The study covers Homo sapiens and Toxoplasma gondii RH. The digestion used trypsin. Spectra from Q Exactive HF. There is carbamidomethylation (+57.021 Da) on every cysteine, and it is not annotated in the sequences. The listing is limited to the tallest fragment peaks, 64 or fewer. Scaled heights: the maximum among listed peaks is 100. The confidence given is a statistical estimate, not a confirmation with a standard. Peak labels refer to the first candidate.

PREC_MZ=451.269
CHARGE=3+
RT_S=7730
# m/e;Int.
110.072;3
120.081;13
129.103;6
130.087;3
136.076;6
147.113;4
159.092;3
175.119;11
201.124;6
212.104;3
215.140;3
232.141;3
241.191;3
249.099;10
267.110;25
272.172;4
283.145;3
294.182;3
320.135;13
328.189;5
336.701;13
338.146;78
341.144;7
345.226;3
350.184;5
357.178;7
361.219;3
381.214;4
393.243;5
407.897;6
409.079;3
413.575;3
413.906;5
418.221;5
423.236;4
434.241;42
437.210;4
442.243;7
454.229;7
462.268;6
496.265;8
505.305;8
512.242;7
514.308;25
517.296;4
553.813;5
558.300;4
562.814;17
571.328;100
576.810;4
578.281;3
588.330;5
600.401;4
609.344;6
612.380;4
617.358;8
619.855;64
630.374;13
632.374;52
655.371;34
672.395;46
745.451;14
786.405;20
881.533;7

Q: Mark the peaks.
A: y_1 +R (175.119), y_2 +P (272.172), y_5 +PFR (672.395), y_5 2+ (336.701), y_6 2+ +L (393.243), y_8 2+ +EL (514.308), y_9 2+ +N (571.328), y_10 2+ +P (619.855), y_10 3+ (413.575), b_4 (454.229), y_5-NH3 (655.371), y_5-NH3 2+ (328.189), y_7-NH3 (881.533), y_8-H2O 2+ (505.305), y_9-NH3 2+ (562.814), int. PN (212.104), int. PNE (341.144), int. NEL (357.178), Imm-F (120.081), y_10 3+ M+1 (413.906)

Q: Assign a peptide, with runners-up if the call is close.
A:
  IPNELLPFRPR - very high